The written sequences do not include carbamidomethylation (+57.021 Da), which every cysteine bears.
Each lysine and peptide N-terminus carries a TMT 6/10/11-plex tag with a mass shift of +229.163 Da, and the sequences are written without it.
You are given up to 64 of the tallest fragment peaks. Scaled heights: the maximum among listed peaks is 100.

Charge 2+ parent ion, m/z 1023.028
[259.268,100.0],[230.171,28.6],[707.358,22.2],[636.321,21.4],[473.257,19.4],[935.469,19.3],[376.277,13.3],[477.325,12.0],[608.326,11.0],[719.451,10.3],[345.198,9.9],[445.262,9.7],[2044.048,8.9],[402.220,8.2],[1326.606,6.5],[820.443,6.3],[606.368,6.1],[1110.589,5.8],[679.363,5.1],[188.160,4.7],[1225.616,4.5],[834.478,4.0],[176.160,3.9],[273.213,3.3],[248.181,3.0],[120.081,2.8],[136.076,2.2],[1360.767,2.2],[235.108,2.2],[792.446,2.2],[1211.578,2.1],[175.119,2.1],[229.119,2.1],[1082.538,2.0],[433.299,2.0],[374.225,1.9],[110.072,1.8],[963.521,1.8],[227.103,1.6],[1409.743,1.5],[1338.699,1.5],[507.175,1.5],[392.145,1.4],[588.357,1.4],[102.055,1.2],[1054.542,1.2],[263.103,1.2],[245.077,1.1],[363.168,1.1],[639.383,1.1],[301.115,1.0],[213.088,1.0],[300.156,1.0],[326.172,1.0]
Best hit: DGAYAIDFEDLETK (very strong)
Molecular formula: C86[13C]8H143N17[15N]2O31; Monoisotopic mass: 2044.0406 Da; Matched intensity: 65%; Backbone bonds with an ion: 13 of 13; Protein: Cystathionine beta-lyase PatB (patB, Q08432); Organism: Bacillus subtilis; Observed mass: 2044.041 Da; Order taken from the database: none
Assignments: {"imm E": 102.055, "imm F": 120.081, "imm Y": 136.076, "internal ID": 229.119, "whole tag": 230.171, "internal AY": 235.108, "internal ED": 245.077, "internal DF": 263.103, "internal AID": 300.156, "b1+": 345.198, "internal GAYA": 363.168, "a2+": 374.225, "y1+": 376.277, "internal DFE": 392.145, "b2+": 402.220, "a3+": 445.262, "b3+": 473.257, "y2+": 477.325, "internal DFED": 507.175, "y3-H2O+": 588.357, "y3+": 606.368, "a4+": 608.326, "b4+": 636.321, "a5+": 679.363, "b5+": 707.358, "y4+": 719.451, "a6+": 792.446, "b6+": 820.443, "y5+": 834.478, "b7+": 935.469, "y6+": 963.521, "a8+": 1054.542, "b8+": 1082.538, "y7+": 1110.589, "b9+": 1211.578, "y8+": 1225.616, "b10+": 1326.606, "y9+": 1338.699, "y10+": 1409.743}

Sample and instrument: Sample source (organism): Bacillus subtilis PY79. Recorded for this sample: strain: PY79; material: mature spores; extract: high pH reversed-phase peptide fraction; fraction: 1. Proteins were digested with trypsin. Measured on Orbitrap Fusion.